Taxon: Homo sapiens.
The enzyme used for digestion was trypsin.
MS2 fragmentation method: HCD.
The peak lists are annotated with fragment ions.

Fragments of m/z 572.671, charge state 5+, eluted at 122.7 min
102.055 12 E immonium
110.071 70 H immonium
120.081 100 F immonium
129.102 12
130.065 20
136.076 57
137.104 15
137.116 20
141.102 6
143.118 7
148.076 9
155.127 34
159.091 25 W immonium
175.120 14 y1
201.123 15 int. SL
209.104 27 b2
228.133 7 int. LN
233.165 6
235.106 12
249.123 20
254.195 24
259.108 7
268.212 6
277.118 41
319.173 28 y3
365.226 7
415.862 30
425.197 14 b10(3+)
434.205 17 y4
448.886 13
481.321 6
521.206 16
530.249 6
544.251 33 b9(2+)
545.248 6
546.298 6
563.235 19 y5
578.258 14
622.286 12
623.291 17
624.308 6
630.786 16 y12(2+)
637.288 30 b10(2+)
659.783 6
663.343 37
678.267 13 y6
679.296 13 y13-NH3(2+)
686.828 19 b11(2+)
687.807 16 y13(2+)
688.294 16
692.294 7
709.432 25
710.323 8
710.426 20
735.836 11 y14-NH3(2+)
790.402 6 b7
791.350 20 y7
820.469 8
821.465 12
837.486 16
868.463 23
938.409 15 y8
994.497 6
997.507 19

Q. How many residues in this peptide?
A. It contains 25 residues.

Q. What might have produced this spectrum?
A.
#1 HALMSLHHC[Carbamidomethyl]WVLNAGGHFIDEN[Deamidated]GSR [99%]

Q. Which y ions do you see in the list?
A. y1, y3, y4, y5, y6, y7, y8, y12 and y13.